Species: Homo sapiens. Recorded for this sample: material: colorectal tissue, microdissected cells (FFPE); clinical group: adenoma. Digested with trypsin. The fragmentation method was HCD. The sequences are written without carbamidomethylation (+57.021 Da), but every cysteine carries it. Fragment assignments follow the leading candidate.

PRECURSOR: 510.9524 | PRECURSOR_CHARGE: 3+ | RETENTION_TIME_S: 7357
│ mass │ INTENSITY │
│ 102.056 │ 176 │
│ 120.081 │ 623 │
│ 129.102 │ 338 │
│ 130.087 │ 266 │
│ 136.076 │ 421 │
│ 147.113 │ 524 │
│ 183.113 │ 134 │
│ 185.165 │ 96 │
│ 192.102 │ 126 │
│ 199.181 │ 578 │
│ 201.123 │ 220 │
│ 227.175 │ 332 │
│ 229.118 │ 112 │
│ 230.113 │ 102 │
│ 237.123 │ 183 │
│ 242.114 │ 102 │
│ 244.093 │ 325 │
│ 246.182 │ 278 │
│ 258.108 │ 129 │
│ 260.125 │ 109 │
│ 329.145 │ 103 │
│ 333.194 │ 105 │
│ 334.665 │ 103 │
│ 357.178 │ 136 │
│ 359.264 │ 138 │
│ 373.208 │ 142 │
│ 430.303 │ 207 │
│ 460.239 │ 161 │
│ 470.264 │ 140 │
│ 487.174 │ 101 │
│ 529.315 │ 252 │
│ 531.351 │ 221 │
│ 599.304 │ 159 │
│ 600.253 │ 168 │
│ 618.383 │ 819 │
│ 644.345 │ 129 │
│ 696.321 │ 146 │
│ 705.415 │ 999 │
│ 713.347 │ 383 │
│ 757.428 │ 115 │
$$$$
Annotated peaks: {"705.415": "y7", "618.383": "y6", "199.181": "a2", "147.113": "y1", "713.347": "b6", "129.102": "y1-H2O", "227.175": "b2", "244.093": "int DQ", "246.182": "y2", "130.087": "y1-NH3", "531.351": "y5", "201.123": "int LS", "430.303": "y4", "102.056": "E immonium", "599.304": "b5", "696.321": "b6-NH3", "373.208": "int STAL", "470.264": "b4", "359.264": "y3", "357.178": "int LDQ", "183.113": "int LS-H2O", "258.108": "int QE", "229.118": "int LD", "260.125": "int STA", "242.114": "int STA-H2O", "230.113": "int QE-CO"}
Top hit: ILDQENLSSTALVK
Probability correct: 99%
Intensity explained: 73%
Bonds covered: 11 of 13
Organism: Homo sapiens
Residues the ladder does not order: D3-Q4